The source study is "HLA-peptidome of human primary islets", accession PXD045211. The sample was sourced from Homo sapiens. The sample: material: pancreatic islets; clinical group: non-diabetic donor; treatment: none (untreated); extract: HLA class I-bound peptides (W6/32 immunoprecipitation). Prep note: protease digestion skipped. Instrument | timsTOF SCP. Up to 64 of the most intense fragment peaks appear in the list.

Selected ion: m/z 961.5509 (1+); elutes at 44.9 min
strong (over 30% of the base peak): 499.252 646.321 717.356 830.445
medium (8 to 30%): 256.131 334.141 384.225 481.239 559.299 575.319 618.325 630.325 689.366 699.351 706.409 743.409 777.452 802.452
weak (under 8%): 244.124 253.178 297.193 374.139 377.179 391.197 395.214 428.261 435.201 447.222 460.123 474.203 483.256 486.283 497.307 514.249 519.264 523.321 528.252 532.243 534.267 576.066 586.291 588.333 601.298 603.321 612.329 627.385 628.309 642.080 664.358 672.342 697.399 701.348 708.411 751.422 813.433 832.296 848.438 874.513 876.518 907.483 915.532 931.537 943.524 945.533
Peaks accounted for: b3 at 256.13; int PAK at 297.19; int DFA at 334.14; b4 at 384.23; int KDF at 391.20; int DFAL at 447.22; b5-H2O at 481.24; b5 at 499.25; a6 at 618.33; b6-H2O at 628.31; int PAKDFA at 630.33; b6 at 646.32; a7 at 689.37; b7-H2O at 699.35; y6 at 706.41; b7 at 717.36; y7 at 777.45; a8 at 802.45; b8 at 830.45; y8 at 874.51; parent-H2O at 943.52
Possible peptides:
1. SPAKDFALL (prob. 99%)
Calculated monoisotopic mass: 960.5280 Da | Precursor error: +16.2 ppm | Intensity explained: 74% | From protein: Galactoside alpha-(1,2)-fucosyltransferase 2 (FUT2, Q10981) | Location: 270-278 | Organism: Homo sapiens | Residues whose order the peaks leave open: none